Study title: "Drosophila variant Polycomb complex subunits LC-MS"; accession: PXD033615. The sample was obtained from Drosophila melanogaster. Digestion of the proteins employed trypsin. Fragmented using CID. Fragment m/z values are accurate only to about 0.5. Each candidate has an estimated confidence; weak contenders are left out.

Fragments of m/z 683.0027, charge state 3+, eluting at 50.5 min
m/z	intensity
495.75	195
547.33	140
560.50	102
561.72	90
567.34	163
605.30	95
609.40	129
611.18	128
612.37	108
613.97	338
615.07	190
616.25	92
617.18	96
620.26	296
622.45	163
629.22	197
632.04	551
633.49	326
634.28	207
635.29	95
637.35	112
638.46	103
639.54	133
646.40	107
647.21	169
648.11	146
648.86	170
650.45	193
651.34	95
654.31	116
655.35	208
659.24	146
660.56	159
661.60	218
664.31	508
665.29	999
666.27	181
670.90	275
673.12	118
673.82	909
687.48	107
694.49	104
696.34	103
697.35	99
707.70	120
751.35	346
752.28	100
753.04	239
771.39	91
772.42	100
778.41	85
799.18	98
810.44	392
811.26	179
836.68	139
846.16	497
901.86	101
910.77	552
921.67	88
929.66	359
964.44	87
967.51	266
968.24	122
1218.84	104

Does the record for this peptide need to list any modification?
Yes, specifically oxidation on M16.

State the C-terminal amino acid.
K (lysine).

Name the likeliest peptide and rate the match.
INEADLEGKSPEEVEM(+15.99)LK (0.99)

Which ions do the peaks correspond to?
- y16^2+, 910.77
- y11^2+, 632.04
- y15^2+, 846.16
- y14^2+, 810.44
- b12-18^2+, 633.49
- y17^2+, 967.51
- y13^2+, 753.04
- y12^2+, 696.34

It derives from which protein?
U4/U6.U5 small nuclear ribonucleoprotein 27 kDa protein (ytr, Q8I7W6), residues 128 to 145.

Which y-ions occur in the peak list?
y11, y12, y13, y14, y15, y16 and y17.

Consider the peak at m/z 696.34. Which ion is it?
The peak at m/z 696.34 belongs to y12^2+, i.e. the last 12 residues (EGKSPEEVEMLK), charge 2+.

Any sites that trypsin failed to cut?
The peptide has 1, after K9.